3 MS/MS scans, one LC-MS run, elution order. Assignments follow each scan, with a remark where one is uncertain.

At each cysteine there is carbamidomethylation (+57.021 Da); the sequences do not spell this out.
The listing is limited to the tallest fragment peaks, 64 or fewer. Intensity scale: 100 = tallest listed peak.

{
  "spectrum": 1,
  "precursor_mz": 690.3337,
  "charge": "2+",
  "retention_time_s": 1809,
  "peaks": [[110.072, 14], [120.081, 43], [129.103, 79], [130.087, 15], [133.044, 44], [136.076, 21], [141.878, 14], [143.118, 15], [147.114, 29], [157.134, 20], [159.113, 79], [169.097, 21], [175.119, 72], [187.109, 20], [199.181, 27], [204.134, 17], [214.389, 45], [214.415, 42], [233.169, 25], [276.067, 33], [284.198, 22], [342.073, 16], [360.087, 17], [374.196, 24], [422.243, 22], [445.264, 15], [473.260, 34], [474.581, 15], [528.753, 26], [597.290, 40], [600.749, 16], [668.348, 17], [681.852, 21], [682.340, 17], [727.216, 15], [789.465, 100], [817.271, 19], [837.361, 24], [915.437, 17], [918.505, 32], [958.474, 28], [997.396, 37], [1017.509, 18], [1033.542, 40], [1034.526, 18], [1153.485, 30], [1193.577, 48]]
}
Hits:
  SVCDEPEIFKR, probability 0.80
Identified fragments: 789.465 [y6], 159.113 [a2], 175.119 [y1], 1193.577 [y9], 133.044 [Imm-C(cam)], 120.081 [Imm-F], 597.290 [y9^2], 1033.542 [y8], 918.505 [y7], 169.097 [b2-H2O], 187.109 [b2]

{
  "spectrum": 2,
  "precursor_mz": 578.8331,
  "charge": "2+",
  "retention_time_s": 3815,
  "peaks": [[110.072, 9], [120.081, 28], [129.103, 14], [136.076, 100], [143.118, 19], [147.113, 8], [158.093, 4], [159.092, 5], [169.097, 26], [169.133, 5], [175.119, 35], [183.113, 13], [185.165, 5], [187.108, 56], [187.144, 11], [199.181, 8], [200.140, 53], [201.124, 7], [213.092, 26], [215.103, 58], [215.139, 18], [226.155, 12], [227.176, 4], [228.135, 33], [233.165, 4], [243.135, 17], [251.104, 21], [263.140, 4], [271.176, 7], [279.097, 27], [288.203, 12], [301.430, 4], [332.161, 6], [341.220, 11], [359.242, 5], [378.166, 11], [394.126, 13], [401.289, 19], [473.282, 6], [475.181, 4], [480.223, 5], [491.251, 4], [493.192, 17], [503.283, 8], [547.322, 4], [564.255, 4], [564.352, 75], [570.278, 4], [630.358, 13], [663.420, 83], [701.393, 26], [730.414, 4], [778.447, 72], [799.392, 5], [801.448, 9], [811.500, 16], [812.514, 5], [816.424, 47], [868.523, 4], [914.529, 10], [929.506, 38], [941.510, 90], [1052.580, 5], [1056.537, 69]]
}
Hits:
  LEIANILQDK, probability 0.65
Identified fragments: 215.139 [a2], 243.135 [b2], 129.103 [y1-H2O], 914.529 [y8], 801.448 [y7], 503.283 [y4], 147.113 [y1], 730.414 [y6]
Another precursor seems to contribute: VDYDVYLLR, charge 2, m/z 578.31; its peaks: 175.119 [y1], 215.103 [b2], 288.203 [y2], 378.166 [b3], 401.289 [y3], 493.192 [b4], 564.352 [y4], 663.420 [y5], 778.447 [y6], 941.510 [y7], 1056.537 [y8]

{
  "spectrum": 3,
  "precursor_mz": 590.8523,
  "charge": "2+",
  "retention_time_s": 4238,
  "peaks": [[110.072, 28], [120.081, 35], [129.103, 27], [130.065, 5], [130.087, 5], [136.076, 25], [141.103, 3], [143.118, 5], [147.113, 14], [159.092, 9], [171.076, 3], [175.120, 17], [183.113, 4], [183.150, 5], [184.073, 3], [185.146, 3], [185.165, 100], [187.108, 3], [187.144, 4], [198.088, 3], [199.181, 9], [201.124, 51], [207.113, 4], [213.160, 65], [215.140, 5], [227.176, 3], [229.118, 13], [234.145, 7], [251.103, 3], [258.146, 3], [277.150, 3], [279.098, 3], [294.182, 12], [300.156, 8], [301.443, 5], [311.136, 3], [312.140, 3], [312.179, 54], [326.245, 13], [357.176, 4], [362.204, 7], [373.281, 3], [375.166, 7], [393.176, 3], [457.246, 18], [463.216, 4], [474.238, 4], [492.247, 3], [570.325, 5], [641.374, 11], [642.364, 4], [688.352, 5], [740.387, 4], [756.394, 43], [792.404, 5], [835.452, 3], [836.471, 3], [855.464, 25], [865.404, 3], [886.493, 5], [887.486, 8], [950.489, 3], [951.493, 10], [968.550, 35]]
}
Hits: unidentified

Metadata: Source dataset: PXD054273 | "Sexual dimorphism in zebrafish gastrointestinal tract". The sample under study is from Danio rerio. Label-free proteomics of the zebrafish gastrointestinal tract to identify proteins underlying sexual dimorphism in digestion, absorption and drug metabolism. enzyme=trypsin. Instrument and fragmentation method: Q Exactive HF, HCD.